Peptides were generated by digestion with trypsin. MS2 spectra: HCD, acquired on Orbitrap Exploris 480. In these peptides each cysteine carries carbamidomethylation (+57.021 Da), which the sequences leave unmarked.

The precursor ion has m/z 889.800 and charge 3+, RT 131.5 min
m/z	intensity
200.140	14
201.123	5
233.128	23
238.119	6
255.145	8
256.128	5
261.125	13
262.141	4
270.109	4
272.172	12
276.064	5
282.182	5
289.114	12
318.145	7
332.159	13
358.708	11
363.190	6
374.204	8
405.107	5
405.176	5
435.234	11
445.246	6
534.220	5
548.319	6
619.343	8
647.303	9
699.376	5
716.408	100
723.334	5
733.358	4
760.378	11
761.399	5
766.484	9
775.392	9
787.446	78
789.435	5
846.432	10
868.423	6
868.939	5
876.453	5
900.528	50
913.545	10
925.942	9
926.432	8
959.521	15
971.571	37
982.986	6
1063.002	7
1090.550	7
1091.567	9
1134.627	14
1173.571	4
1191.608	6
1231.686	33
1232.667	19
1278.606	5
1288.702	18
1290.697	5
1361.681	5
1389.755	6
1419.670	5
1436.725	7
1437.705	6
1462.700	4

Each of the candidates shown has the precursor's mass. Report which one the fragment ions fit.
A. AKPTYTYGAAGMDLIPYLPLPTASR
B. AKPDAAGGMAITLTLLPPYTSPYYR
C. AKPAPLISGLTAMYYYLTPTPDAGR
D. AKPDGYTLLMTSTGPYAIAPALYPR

Selected: D, AKPDGYTLLMTSTGPYAIAPALYPR. The number of matched b and y ions is 1 for A, 1 for B, 3 for C and 19 for D.

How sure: very strong, 99%
Ion assignments: y6 (716.408), y7 (787.446), y8 (900.528), y9 (971.571), y11 (1231.686), int. PY-CO (233.128), y12 (1288.702), b9 (959.521), y10 (1134.627), b2 (200.140), int. PY (261.125), int. PYA (332.159), y2 (272.172), y6 2+ (358.708), y3 (435.234), b8 (846.432), y20-NH3 2+ (1091.567), int. PDGYTL (647.303), y2-NH3 (255.145), b14 (1436.725), b10 (1090.550), int. GPY (318.145), int. PYAI (445.246), b11 (1191.608), y13 (1389.755), y4 (548.319), int. TGP-H2O (238.119), b13-H2O (1361.681), int. TGP (256.128), y6-NH3 (699.376), b14-NH3 (1419.670), int. IAP (282.182), int. PDGYT (534.220), int. PDG (270.109), b7 (733.358)